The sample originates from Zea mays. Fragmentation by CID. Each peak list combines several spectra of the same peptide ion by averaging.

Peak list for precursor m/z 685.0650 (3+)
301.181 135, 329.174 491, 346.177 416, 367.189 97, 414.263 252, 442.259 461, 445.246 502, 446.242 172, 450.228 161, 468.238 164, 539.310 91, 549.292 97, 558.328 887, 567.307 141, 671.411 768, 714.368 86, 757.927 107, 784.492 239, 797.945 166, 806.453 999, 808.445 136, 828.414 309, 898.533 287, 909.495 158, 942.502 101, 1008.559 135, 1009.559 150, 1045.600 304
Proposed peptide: LSGAIPPTATVFNLLLVGNR (high, 99%)
Mods: none | Formula: C94H157N25O26 | Theoretical neutral mass: 2052.1732 Da | Intensity explained: 91% | Order not fixed by the main ion series: L1-A4, P7-A9, G18-R20
Peak labels:
* 301.181 = a(4)+
* 329.174 = b(4)+
* 346.177 = y(3)+
* 367.189 = int(PPTA)
* 414.263 = a(5)+
* 442.259 = b(5)+
* 445.246 = y(4)+
* 446.242 = y(4)+ isotope
* 468.238 = int(PPTAT)
* 539.310 = b(6)+
* 558.328 = y(5)+
* 567.307 = int(PPTATV)
* 671.411 = y(6)+
* 757.927 = y(14)++
* 784.492 = y(7)+
* 797.945 = y(15)-NH3++
* 806.453 = y(15)++
* 808.445 = b(9)+
* 898.533 = y(8)+
* 909.495 = b(10)+
* 1008.559 = b(11)+
* 1009.559 = b(11)+ isotope
* 1045.600 = y(9)+